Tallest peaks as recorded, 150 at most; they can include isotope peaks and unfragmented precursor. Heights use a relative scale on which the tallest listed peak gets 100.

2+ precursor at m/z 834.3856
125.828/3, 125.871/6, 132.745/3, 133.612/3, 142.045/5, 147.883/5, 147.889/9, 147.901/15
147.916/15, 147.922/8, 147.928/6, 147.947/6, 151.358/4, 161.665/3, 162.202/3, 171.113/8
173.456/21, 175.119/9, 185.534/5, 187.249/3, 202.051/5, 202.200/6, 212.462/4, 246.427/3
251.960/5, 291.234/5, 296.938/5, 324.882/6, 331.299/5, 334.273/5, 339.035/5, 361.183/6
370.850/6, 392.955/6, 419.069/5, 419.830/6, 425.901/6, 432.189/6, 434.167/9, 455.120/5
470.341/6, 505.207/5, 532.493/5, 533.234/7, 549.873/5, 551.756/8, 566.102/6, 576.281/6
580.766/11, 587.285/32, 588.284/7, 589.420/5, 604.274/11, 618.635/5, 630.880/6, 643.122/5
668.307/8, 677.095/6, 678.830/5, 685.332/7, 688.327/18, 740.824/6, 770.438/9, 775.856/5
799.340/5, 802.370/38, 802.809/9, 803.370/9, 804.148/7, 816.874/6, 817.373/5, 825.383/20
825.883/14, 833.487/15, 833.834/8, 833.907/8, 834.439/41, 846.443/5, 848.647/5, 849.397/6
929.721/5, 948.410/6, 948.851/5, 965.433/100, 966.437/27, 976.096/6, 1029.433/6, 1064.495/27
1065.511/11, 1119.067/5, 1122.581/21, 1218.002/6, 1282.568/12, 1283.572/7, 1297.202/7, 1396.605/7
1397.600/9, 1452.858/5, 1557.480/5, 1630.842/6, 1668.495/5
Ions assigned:
175.119,y1 +R
361.183,y3 +GE
587.285,y5 +PE
688.327,y6 +T
802.370,y7 +N
965.433,y8 +Y
1064.495,y9 +V
1282.568,y10 +W[Dioxidation]
1396.605,y11 +N
171.113,b2 +VA
604.274,b5 +TNW[Dioxidation]
948.410,y8-NH3
740.824,y12-NH3 2+
685.332,b6-H2O
576.281,a5
825.383,precursor-H2O 2+
432.189,internal NW[Dioxidation]V
434.167,internal TNW[Dioxidation]
505.207,internal ATNW[Dioxidation]
533.234,internal TNW[Dioxidation]V
588.284,y5 M+1
803.370,y7 M+1
825.883,precursor-H2O 2+ M+1
966.437,y8 M+1
1283.572,y10 M+1
1397.600,y11 M+1
Top candidate: VATNW[Dioxidation]VYNTPEGER
ID confidence: 0.90
Next best: -
Molecular formula: C72H106N20O26
Matched intensity: 44%
Backbone bonds with an ion: 10 of 13
From protein: Single-stranded DNA-binding protein (ssb, A0A916P517)
Location: 33-46
Organism: Dehalococcoides mccartyi
Order not fixed by the main ion series: V1-A2, P10-E11, G12-E13

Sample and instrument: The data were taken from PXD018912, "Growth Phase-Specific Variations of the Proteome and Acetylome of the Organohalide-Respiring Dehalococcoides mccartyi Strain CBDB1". The sample was obtained from Dehalococcoides mccartyi CBDB1. The study examines how the proteome and the lysine acetylome of the organohalide-respiring bacterium Dehalococcoides mccartyi strain CBDB1 change across growth phases when it grows on 1,2,3-trichlorobenzene. Triplicate cultures were harvested in exponential and stationary phase. A second experiment also covered the inoculum and a control culture without electron acceptor, alongside transcript quantification of reductive dehalogenase genes. The enzyme used for digestion was trypsin.